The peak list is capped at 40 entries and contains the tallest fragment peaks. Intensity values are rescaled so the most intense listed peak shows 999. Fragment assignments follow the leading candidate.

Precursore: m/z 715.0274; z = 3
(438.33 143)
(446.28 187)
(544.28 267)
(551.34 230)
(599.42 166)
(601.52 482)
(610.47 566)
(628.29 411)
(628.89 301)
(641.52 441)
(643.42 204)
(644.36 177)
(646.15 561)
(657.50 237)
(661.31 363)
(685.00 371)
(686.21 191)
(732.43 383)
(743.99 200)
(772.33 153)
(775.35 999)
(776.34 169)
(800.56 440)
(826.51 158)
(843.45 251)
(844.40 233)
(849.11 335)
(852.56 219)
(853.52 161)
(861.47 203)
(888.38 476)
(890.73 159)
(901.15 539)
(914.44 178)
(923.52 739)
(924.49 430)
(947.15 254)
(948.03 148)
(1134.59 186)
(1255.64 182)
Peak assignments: 446.28 y4; 661.31 y6; 732.43 y7; 861.47 y8; 646.15 y12++; 438.33 b5; 551.34 b6; 852.56 b9; 923.52 b10; 643.42 y6-H2O; 843.45 y8-H2O; 924.49 b10 iso1
Likeliest peptide: PGGLLLGDEAPN(deam)FEANTTIGR
How sure: likely, 65%
Alternative assignments: PGGLLLGDEAPNFEANTTIGR isolated at M+1 (unlikely, 10%)
Either deamidation, or the instrument picked a heavier isotope.
Precursor neutral mass: 2142.060 Da

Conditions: Digestion of the proteins employed trypsin. Instrument = LTQ Orbitrap Velos; fragmentation = CID. Fragments were measured at unit resolution, so match them within 0.5 m/z.